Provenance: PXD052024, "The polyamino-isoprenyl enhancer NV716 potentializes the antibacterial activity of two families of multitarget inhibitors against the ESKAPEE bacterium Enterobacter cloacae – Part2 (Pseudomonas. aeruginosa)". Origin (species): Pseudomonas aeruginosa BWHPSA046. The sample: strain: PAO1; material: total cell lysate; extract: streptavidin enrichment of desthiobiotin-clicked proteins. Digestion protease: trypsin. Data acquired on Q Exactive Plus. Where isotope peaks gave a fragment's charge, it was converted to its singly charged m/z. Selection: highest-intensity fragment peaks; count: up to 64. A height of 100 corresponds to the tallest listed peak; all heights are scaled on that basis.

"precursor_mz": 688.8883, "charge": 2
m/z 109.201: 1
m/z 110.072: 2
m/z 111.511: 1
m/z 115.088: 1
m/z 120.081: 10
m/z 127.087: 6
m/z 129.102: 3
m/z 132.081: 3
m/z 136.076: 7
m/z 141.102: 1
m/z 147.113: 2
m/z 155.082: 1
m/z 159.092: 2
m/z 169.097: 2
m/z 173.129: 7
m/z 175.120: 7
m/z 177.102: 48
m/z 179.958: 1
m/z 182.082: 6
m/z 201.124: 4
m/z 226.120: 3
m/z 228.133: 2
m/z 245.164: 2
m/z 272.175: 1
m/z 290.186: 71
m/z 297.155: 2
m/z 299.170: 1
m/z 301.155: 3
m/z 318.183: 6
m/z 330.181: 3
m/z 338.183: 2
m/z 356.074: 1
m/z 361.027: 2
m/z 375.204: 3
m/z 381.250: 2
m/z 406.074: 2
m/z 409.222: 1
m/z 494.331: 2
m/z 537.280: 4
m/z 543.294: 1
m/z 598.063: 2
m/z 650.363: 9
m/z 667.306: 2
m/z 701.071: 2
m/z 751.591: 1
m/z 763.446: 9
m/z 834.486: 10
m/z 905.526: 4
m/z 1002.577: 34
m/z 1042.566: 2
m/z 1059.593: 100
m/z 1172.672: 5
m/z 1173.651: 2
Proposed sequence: (cam)-FLGPAALLQAYR (prob. 85%)
Modifications: carbamidomethylation on the N-terminus
Elemental formula: C65H101N17O16
Backbone bonds with an ion: 11 of 11
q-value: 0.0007
Stretches of unproven order: none
Peak identities: {"y1 +R": 175.120, "y2 +Y": 338.183, "y3 +A": 409.222, "y4 +Q": 537.280, "y5 +L": 650.363, "y6 +L": 763.446, "y7 +A": 834.486, "y8 +A": 905.526, "y9 +P": 1002.577, "y10 +G": 1059.593, "y11 +L": 1172.672, "b2 +(cam)-FL": 318.183, "b3 +G": 375.204, "b5 +PA": 543.294, "y10-NH3": 1042.566, "a1": 177.102, "a2": 290.186, "int(GP-CO)": 127.087, "int(PA-CO)": 141.102, "int(GP)": 155.082, "int(PA)": 169.097, "int(GPA)": 226.120, "int(GPAA)": 297.155, "immonium F": 120.081, "immonium Y": 136.076}